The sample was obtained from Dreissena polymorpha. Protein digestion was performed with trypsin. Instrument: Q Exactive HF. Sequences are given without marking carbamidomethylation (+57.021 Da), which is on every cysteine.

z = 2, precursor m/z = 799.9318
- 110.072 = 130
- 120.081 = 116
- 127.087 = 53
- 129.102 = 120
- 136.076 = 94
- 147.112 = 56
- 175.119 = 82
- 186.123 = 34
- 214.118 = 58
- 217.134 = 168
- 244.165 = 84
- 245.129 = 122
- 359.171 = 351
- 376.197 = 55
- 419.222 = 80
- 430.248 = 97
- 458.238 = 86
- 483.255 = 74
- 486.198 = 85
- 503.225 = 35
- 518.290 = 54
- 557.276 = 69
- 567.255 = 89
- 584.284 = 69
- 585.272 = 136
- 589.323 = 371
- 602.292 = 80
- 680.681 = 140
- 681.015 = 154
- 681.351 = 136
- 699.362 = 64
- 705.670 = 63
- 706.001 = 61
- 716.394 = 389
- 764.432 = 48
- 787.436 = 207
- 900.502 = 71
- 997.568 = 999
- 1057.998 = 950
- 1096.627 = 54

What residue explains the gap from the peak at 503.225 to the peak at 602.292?
Taking the difference yields 99.067, in agreement with valine (V), residue mass 99.068.

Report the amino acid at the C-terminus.
That is lysine (K).

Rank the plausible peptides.
- GSPFNVPIAPTVNASK	high

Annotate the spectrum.
997.568 = y10; 716.394 = y7; 359.171 = internal PFN; 787.436 = y8; 217.134 = internal PF-28; 585.272 = b6-17; 245.129 = internal PF; 129.102 = y1-18; 120.081 = Imm-F; 458.238 = internal PFNV; 486.198 = b5-17; 419.222 = y4; 602.292 = b6; 483.255 = internal PTVNA; 900.502 = y9; 584.284 = b6-18; 699.362 = y7-17; 214.118 = a3; 147.112 = y1; 1096.627 = y11; 518.290 = y5; 503.225 = b5

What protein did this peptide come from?
Uncharacterized protein (DPMN_118122, A0A9D4JN80), residues 2664 to 2679.

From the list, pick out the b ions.
b5 and b6.

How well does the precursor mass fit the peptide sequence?
The computed m/z is 799.9305; the error is therefore +1.7 ppm.